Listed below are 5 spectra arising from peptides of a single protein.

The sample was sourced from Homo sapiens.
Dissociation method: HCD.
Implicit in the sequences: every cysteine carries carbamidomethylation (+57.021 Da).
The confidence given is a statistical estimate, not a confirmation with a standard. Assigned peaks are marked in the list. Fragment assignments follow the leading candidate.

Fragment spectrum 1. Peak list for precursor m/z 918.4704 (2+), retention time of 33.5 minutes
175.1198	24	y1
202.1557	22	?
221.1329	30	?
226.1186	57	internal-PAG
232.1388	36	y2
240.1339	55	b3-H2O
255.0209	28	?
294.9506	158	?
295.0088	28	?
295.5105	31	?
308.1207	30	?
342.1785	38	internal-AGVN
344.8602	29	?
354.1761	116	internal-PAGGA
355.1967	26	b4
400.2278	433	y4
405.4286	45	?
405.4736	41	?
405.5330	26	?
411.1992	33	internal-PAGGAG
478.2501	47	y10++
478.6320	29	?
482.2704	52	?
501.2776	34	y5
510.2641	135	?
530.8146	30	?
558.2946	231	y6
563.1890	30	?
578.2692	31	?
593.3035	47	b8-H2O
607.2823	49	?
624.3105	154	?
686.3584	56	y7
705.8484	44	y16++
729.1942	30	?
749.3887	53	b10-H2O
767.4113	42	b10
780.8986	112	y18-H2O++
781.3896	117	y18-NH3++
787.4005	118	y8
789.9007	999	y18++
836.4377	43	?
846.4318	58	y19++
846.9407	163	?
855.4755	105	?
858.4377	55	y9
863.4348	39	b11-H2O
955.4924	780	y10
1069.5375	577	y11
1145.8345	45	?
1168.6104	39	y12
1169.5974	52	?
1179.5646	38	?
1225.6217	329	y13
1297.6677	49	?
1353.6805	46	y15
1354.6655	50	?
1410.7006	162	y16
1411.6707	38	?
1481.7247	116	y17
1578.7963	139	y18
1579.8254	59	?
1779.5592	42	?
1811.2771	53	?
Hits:
1. GSLPAGGAGVNPATQGTPAGR: 99%

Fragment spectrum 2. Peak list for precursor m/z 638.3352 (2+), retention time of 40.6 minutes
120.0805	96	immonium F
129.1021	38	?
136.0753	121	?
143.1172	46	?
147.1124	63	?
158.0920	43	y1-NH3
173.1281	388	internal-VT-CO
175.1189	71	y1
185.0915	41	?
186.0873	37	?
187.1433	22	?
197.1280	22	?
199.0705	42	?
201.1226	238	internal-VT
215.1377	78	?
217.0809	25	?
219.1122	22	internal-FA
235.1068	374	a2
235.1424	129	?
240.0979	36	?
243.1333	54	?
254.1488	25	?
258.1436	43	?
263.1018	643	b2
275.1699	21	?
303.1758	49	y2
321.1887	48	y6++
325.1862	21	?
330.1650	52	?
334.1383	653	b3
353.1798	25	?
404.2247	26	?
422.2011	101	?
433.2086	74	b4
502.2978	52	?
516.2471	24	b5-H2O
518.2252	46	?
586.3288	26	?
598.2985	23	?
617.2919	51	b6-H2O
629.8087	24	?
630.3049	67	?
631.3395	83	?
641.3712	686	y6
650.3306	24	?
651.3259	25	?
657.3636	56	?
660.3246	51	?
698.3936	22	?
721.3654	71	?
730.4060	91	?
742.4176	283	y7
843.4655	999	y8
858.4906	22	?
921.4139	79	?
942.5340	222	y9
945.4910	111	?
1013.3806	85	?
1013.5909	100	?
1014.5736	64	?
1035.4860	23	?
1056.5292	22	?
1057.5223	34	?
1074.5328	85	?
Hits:
1. DFAVTTPAGIQR: 99%

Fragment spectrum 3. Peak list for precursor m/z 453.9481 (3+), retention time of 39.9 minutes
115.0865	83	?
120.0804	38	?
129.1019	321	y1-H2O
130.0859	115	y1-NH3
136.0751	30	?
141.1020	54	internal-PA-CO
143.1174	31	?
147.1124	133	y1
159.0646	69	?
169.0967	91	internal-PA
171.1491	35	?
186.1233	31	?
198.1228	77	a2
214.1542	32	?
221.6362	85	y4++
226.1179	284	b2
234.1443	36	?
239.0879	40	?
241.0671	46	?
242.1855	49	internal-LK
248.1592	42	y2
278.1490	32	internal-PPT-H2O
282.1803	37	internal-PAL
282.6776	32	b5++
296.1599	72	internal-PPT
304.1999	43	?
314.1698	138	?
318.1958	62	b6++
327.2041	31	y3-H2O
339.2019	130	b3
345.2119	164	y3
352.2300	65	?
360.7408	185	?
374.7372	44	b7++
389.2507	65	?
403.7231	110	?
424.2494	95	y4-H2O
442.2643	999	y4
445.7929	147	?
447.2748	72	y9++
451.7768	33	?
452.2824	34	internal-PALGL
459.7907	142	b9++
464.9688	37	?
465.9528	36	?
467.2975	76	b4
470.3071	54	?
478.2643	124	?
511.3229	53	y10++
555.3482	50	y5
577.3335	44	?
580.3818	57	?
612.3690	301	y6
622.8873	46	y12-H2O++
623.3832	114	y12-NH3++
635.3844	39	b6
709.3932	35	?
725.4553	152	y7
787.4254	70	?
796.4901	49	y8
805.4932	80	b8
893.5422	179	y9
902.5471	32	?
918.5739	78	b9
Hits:
1. PQLKPALGLPPTK: 99%

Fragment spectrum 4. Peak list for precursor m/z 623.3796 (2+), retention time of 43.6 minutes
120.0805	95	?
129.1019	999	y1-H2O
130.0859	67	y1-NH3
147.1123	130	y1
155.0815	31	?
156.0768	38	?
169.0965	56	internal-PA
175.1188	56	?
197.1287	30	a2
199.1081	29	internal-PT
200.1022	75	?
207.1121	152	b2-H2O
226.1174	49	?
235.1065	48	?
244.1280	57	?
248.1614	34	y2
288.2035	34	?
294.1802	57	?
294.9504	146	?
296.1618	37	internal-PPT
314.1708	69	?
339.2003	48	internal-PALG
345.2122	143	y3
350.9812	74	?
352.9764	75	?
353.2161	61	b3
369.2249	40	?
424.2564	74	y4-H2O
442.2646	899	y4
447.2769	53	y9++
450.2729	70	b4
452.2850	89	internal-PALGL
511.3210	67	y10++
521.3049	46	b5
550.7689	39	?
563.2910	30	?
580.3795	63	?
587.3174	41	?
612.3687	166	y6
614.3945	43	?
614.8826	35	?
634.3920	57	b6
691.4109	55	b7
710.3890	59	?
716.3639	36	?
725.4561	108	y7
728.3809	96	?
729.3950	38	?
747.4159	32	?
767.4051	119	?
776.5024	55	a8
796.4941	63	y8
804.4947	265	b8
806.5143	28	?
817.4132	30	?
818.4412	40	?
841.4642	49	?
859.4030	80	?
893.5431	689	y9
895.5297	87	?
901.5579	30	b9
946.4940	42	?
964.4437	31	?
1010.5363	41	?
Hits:
1. (-17.03)-QLKPALGLPPTK: 99%

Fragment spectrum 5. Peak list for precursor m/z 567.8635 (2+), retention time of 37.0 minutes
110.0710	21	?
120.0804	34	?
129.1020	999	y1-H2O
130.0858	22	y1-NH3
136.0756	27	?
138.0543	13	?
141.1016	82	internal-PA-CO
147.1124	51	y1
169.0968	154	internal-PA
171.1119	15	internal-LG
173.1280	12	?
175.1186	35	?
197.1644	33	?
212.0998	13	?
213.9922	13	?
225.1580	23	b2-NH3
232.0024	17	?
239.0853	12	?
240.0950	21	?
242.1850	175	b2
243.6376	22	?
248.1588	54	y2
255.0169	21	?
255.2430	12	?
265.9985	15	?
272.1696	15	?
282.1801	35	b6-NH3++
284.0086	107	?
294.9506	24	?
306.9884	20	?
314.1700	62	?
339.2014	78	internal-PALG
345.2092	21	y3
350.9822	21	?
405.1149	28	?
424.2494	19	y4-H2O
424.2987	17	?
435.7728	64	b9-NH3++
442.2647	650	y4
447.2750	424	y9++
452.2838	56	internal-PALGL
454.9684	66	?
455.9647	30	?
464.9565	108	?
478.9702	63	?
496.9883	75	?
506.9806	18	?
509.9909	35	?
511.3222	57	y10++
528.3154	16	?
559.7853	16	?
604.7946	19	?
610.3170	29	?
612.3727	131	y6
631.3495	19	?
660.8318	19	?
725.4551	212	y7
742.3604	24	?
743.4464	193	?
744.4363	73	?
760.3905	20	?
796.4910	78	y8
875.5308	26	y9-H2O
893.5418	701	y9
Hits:
1. LKPALGLPPTK: 99%

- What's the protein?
  Amelotin (AMTN, Q6UX39).

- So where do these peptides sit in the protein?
  PQLKPALGLPPTK (18-30), QLKPALGLPPTK (19-30), LKPALGLPPTK (20-30), GSLPAGGAGVNPATQGTPAGR (151-171), DFAVTTPAGIQR (181-192).

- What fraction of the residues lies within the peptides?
  They account for 46 of the protein's 209 residues (22%).